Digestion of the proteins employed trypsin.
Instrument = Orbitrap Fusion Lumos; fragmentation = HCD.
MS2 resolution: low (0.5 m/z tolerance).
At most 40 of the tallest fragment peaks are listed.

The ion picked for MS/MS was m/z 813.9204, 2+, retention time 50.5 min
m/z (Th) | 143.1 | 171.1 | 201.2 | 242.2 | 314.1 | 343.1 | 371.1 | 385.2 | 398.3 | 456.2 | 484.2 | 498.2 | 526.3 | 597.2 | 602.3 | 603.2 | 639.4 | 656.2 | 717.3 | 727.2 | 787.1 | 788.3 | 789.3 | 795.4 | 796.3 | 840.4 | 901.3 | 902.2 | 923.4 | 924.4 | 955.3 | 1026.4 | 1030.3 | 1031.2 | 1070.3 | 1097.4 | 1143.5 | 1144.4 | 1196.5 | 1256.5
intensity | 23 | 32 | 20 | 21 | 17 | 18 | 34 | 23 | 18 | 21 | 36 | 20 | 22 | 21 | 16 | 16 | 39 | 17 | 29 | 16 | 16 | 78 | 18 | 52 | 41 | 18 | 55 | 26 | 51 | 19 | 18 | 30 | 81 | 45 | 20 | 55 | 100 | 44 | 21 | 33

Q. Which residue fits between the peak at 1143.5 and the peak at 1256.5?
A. Between the peaks lies a gap of 113.0, matching leucine or isoleucine (L/I), for which the residue mass is 113.1.

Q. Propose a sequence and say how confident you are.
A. VAAEILEIADTSSGDK(+8.01)
Confidence: 99%

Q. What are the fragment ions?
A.
602.3,y(6)+
717.3,y(7)+
788.3,y(8)+
901.3,y(9)+
1030.3,y(10)+
1143.5,y(11)+
1256.5,y(12)+
171.1,b(2)+
242.2,b(3)+
371.1,b(4)+
484.2,b(5)+
597.2,b(6)+
143.1,a(2)+
343.1,a(4)+
456.2,a(5)+
789.3,y(8)+ M+1
902.2,y(9)+ M+1
1031.2,y(10)+ M+1
1144.4,y(11)+ M+1

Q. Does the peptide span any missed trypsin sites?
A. No.

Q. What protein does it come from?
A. Annexin (A0A8D1TFV6), residues 525 to 540; the same sequence is also encoded elsewhere (other genes: 24).

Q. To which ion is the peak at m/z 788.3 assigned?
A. Identity of m/z 788.3: y(8)+ - the last 8 residues (ADTSSGDK), charge 1+.

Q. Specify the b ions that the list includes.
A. b2, b3, b4, b5 and b6.